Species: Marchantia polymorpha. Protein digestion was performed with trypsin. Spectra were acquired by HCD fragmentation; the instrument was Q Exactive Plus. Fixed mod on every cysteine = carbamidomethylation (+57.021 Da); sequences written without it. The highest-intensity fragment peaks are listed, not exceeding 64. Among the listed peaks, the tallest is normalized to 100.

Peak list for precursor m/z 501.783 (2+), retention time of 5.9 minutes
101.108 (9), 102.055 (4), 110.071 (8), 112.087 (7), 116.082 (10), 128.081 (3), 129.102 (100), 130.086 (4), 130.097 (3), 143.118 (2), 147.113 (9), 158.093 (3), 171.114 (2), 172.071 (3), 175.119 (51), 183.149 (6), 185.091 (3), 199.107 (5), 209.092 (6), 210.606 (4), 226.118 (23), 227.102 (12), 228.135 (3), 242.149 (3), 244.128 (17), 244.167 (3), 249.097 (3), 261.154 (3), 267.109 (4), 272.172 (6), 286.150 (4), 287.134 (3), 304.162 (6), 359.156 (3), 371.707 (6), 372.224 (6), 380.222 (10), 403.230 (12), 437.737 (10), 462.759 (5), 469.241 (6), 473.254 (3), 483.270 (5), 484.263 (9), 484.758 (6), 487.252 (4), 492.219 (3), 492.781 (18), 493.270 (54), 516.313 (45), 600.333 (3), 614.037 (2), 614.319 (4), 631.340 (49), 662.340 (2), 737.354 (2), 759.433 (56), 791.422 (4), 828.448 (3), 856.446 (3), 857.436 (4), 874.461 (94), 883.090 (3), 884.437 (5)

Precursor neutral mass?
Multiplying (m/z − 1.00728) by 2 gives a neutral mass of 1001.551 Da.

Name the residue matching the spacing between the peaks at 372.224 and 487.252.
A residue mass of 115.027, that of aspartate (D), matches the observed gap of 115.028.

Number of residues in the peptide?
Residues: 8.

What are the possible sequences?
#1 KDKDIVER (99%)

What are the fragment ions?
175.119 = y1, 304.162 = y2, 403.230 = y3, 516.313 = y4, 631.340 = y5, 759.433 = y6, 380.222 = y6 2+, 874.461 = y7, 437.737 = y7 2+, 244.128 = b2, 372.224 = b3, 487.252 = b4, 600.333 = b5, 828.448 = b7, 158.093 = y1-NH3, 286.150 = y2-H2O, 287.134 = y2-NH3, 614.319 = y5-NH3, 371.707 = y6-NH3 2+, 856.446 = y7-H2O, 857.436 = y7-NH3, 226.118 = b2-H2O, 227.102 = b2-NH3, 469.241 = b4-H2O, 101.108 = a1, 492.781 = precursor-H2O 2+, 493.270 = precursor-NH3 2+, 359.156 = int. DKD, 102.055 = imm. E, 112.087 = imm. R-NH3

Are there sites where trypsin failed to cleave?
Cleavage did not occur after K1 and K3; the total is 2.

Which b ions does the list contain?
b2, b3, b4, b5 and b7.

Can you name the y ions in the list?
y1, y2, y3, y4, y5, y6 and y7.